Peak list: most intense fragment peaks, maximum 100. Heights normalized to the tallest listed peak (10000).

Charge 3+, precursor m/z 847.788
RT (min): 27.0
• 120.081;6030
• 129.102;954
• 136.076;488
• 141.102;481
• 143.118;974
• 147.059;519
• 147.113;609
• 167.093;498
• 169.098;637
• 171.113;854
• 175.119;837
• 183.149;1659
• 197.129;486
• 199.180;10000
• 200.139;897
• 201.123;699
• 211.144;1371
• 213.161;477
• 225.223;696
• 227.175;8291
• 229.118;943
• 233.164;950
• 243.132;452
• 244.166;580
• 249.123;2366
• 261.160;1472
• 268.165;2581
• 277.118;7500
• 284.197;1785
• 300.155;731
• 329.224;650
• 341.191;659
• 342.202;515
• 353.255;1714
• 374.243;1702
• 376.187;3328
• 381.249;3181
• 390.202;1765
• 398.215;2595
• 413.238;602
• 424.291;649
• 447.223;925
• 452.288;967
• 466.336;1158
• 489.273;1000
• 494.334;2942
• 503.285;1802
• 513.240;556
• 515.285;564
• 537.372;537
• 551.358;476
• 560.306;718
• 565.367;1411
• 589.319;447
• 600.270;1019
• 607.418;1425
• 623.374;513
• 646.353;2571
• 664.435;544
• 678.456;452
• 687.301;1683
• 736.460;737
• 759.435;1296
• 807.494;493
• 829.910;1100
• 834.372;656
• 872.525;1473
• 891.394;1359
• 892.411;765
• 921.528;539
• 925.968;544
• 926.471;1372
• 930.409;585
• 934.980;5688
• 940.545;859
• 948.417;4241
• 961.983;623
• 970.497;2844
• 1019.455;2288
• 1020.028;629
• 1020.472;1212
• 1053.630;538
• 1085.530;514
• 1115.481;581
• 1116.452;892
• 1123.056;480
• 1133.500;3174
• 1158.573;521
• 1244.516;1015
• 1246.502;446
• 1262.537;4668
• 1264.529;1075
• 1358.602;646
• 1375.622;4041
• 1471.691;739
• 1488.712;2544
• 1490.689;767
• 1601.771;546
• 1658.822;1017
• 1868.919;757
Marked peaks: {"a2": 199.180, "b2": 227.175, "int(FE)": 277.118, "F immonium": 120.081, "y18^2+": 934.980, "y12": 1262.537, "y9": 948.417, "y13": 1375.622, "int(FEV)": 376.187, "int(VAPL)": 381.249, "y11": 1133.500, "int(PLGLL)": 494.334, "y19^2+": 970.497, "y3": 398.215, "int(VAP)": 268.165, "y14": 1488.712, "int(FE-CO)": 249.123, "y10": 1019.455, "b4": 503.285, "int(LGL)": 284.197, "int(LFE)": 390.202, "b3": 374.243, "y6": 687.301, "int(PL-CO)": 183.149, "int(LF)": 261.160, "int(PLGLLI)": 607.418, "y18-NH3^2+": 926.471, "int(PL)": 211.144, "y8": 891.394, "y16^2+": 829.910, "y5": 600.270, "y16": 1658.822, "y12-H2O": 1244.516, "int(LFEV)": 489.273, "int(VA-CO)": 143.118, "y1-H2O": 129.102, "int(LF-CO)": 233.164, "int(EV)": 229.118, "int(FEVA)": 447.223, "b9": 940.545, "int(VA)": 171.113, "y14-NH3": 1471.691, "int(EVA)": 300.155, "int(EV-CO)": 201.123, "y2": 341.191, "y7": 834.372, "y13-NH3": 1358.602, "int(AP)": 169.098, "y20^2+": 1020.028, "y19-NH3^2+": 961.983, "y1": 147.113, "y9-H2O": 930.409, "y11-H2O": 1115.481, "y4": 513.240, "y15": 1601.771, "y18-H2O^2+": 925.968, "b10": 1053.630, "int(AP-CO)": 141.102, "int(IE)": 243.132}
Match: LLFEVAPLGLLIENAGGFSSDGH[Carbamidomethyl]K
Estimated probability: 0.90
Chemical formula: C116H181N29O35; Calculated mass: 2540.3275 Da; Matched intensity: 79%; Bond coverage: 21 of 23; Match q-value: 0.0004; Precursor neutral mass: 2540.342 Da

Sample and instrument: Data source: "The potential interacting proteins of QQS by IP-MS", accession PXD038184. The sample material stems from Arabidopsis thaliana. The sample: material: anthers; time: flower stage 12-15; extract: immunoprecipitate. Enzyme used for proteolysis: trypsin. For these measurements the instrument was LTQ and fragmentation was done by HCD.